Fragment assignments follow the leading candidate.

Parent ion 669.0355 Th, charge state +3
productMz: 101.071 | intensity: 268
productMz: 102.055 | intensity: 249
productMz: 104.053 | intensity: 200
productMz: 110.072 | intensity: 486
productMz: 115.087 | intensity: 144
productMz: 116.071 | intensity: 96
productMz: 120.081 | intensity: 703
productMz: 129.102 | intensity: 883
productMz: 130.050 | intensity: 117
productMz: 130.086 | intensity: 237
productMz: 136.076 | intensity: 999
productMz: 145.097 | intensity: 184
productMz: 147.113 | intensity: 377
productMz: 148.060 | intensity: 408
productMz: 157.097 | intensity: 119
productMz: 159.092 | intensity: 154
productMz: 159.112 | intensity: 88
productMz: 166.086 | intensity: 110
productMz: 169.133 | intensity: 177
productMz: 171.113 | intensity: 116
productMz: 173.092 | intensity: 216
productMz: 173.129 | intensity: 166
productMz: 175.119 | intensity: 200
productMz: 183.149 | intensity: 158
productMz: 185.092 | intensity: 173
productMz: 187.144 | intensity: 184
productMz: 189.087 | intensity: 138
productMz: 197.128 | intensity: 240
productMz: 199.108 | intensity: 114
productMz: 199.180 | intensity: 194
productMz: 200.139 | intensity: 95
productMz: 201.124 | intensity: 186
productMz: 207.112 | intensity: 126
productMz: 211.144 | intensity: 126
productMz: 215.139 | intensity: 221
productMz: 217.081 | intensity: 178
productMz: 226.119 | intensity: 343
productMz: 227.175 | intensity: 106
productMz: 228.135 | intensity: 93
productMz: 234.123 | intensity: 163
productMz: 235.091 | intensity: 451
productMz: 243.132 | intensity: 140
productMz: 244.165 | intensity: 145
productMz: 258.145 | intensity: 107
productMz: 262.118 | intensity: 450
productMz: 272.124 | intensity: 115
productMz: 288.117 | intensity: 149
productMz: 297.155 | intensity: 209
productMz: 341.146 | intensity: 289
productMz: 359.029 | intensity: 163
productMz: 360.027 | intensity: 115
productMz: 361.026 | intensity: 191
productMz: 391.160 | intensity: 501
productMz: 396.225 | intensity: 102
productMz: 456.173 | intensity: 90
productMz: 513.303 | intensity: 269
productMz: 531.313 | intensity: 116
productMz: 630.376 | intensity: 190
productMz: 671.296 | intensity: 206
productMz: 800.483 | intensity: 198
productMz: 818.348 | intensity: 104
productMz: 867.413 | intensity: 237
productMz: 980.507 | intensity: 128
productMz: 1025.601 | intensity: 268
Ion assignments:
mz,ion
147.113,y1 +K
531.313,y5
630.376,y6 +V
800.483,y8 +AV
1025.601,y10 +PQ
513.303,y10 2+
166.086,b3 2+ +SKD
671.296,b7
867.413,b9 +PV
980.507,b10 +L
129.102,y1-H2O
130.086,y1-NH3
258.145,y2-H2O
199.108,b2-NH3
101.071,imm. Q
102.055,imm. E
Candidate: SKDPGADPVLPQAVVAALEK - 90%
Chemical formula: C89H149N23O29; Error: -2.2 ppm; Backbone bonds with an ion: 8 of 19; Protein match: Uncharacterized protein, isoform B (Dmel\CG10600, B7YZX6); Location: 326-345; Stretches of unproven order: S1-D3, P4-D7, P8-V9, P11-Q12, A13-V14, A16-E19

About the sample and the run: Species of origin: Drosophila melanogaster. The digest was prepared with trypsin. Recorded with HCD fragmentation (instrument: Q Exactive).